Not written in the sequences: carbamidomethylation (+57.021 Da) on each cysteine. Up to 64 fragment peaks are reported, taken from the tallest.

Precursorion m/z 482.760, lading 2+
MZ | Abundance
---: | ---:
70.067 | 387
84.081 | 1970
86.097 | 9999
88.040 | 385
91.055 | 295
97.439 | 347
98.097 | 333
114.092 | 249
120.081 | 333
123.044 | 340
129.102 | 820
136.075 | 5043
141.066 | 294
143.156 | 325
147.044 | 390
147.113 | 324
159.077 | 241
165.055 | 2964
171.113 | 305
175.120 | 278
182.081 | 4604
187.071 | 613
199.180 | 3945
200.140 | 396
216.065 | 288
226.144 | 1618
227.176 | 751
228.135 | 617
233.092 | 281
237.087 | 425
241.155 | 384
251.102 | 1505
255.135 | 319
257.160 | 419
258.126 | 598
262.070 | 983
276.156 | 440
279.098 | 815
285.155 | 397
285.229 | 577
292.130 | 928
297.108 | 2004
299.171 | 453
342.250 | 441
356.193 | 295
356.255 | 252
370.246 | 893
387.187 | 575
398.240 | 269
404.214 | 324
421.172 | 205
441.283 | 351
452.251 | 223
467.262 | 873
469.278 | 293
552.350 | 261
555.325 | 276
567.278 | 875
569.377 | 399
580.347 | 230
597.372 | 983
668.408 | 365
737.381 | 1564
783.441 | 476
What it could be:
1. KAGINLADY	99%
Molecular formula: C43H69N11O14
Calculated monoisotopic mass: 963.5025 Da
Observed mass: 963.505 Da
Peak annotations: 84.081 is imm(K-NH3), 86.097 is imm(L/I), 88.040 is imm(D), 136.075 is imm(Y), 159.077 is AD-CO internal, 171.113 is GI internal, 182.081 is y1, 187.071 is AD internal, 200.140 is b2, 228.135 is IN internal, 257.160 is b3, 279.098 is y2-H2O, 285.155 is GIN internal, 297.108 is y2, 299.171 is NLA internal, 342.250 is a4, 356.193 is AGIN internal, 370.246 is b4, 398.240 is GINL internal, 467.262 is b5-NH3, 569.377 is a6, 580.347 is b6-NH3, 597.372 is b6, 668.408 is b7, 783.441 is b8

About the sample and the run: The study examines the role of acylamino acid-releasing enzymes (AARE), proteases acting on oxidized proteins, in plant ageing in the moss Physcomitrella and in Arabidopsis. Proteomics here covers immunoprecipitations of Citrine-tagged PpAARE isoforms from Physcomitrella protonema to identify the tagged protein and its interaction partners, including other AARE isoforms. Digest: trypsin. The instrument in this experiment was Q Exactive.